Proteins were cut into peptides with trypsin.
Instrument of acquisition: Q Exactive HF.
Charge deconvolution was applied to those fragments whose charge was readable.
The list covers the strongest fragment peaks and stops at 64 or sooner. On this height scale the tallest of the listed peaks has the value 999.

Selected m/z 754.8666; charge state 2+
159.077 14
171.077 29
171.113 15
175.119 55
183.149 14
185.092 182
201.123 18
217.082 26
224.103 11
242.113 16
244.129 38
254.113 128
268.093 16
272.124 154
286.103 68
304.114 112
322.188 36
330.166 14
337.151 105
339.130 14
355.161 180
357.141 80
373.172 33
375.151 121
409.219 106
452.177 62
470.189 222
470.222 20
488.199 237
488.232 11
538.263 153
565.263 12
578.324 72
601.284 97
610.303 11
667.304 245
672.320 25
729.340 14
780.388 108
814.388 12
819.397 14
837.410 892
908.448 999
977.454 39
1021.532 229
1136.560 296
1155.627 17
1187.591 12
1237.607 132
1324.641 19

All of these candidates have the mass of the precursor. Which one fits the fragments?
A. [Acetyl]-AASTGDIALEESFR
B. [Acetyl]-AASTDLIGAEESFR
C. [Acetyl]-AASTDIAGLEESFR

Answer: C

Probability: 0.99
Identified fragments: [(908.45, "y8"), (837.41, "y7"), (1136.56, "y10"), (667.30, "y5"), (488.20, "b5"), (1021.53, "y9"), (470.19, "b5-H2O"), (185.09, "b2"), (355.16, "b4-H2O"), (272.12, "b3"), (538.26, "y4"), (1237.61, "y11"), (254.11, "b3-H2O"), (375.15, "ASTD internal"), (304.11, "STD internal"), (780.39, "y6"), (409.22, "y3"), (601.28, "b6"), (286.10, "STD-H2O internal"), (175.12, "y1"), (244.13, "a3"), (322.19, "y2"), (373.17, "b4"), (217.08, "TD internal"), (672.32, "b7"), (1324.64, "y12"), (171.11, "GL internal"), (330.17, "TDI internal"), (729.34, "b8"), (159.08, "AS internal"), (819.40, "y7-H2O"), (610.30, "y11-H2O++")]